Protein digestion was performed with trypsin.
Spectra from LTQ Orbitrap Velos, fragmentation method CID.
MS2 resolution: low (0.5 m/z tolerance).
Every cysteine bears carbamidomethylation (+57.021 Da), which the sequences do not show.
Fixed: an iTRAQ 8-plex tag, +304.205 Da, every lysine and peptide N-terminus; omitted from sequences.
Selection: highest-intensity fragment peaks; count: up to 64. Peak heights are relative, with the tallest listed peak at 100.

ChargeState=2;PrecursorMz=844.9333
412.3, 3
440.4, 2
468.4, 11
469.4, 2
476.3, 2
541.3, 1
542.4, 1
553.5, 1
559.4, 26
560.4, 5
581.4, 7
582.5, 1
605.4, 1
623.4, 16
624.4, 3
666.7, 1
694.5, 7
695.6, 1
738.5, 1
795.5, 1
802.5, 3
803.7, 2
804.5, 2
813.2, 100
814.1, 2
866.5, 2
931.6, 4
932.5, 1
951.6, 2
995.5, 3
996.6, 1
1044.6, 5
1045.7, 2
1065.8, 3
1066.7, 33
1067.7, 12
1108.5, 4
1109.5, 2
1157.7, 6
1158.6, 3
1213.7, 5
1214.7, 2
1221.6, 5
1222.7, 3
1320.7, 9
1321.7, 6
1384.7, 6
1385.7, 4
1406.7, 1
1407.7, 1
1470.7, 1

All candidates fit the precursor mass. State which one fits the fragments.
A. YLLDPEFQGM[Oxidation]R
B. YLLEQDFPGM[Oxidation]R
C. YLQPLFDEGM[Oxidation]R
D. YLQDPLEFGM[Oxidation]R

Answer B: YLLEQDFPGM[Oxidation]R. b and y ions matched: 7 for A, 13 for B, 6 for C and 4 for D.

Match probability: 0.99
Peak assignments:
y4	476.3
y5	623.4
y8	995.5
y9	1108.5
y10	1221.6
b1	468.4
b2	581.4
b3	694.5
b5	951.6
b6	1066.7
b7	1213.7
a1	440.4
a2	553.5
b1 M+1	469.4
b2 M+1	582.5
y5 M+1	624.4
b3 M+1	695.6
y8 M+1	996.6
b6 M+1	1067.7
y9 M+1	1109.5
b7 M+1	1214.7
y10 M+1	1222.7